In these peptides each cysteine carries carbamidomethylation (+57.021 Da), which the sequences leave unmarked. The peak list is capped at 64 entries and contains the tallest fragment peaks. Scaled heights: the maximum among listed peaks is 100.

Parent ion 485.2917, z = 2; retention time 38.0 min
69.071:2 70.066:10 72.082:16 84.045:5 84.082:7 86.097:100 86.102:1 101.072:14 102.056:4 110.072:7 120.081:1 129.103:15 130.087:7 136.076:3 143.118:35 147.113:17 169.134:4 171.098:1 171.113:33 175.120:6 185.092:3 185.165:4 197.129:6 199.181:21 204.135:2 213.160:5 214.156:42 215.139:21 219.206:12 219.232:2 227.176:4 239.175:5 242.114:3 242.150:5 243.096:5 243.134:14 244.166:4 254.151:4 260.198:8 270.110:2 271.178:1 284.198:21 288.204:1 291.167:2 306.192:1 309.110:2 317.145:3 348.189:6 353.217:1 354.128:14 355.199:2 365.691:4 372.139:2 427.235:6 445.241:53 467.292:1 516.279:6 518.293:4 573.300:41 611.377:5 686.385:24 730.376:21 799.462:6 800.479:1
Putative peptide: AVIIGAPGSGK, probability 99%
Elemental formula: C43H76N12O13
Calculated mass: 968.5655 Da
Precursor mass error: +3.5 ppm
Cleavages seen: 9 of 10
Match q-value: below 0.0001
Protein match: GTP:AMP phosphotransferase, mitochondrial (Ak3, Q9VGU6)
Protein's organism: Drosophila melanogaster
Annotation: 147.113 [y1]; 204.135 [y2]; 291.167 [y3]; 348.189 [y4]; 445.241 [y5]; 516.279 [y6]; 573.300 [y7]; 686.385 [y8]; 799.462 [y9]; 171.113 [b2]; 284.198 [b3]; 129.103 [y1-H2O]; 130.087 [y1-NH3]; 427.235 [y5-H2O]; 143.118 [a2]; 185.165 [int(VI-CO)]; 199.181 [int(II-CO)]; 213.160 [int(VI)]; 227.176 [int(II)]; 242.114 [int(PGS)]; 242.150 [int(IGA)]; 70.066 [imm. P]; 72.082 [imm. V]; 84.082 [imm. K-NH3]; 86.097 [imm. L/I]

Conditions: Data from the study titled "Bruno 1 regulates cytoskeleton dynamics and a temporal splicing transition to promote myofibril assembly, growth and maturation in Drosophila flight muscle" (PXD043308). Species of origin: Drosophila melanogaster. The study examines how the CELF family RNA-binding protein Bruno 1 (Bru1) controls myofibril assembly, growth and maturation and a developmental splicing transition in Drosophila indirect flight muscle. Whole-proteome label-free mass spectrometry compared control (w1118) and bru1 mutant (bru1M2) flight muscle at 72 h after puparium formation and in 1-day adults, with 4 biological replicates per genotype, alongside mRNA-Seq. Proteins were proteolysed with trypsin. These are HCD spectra acquired on Q Exactive HF.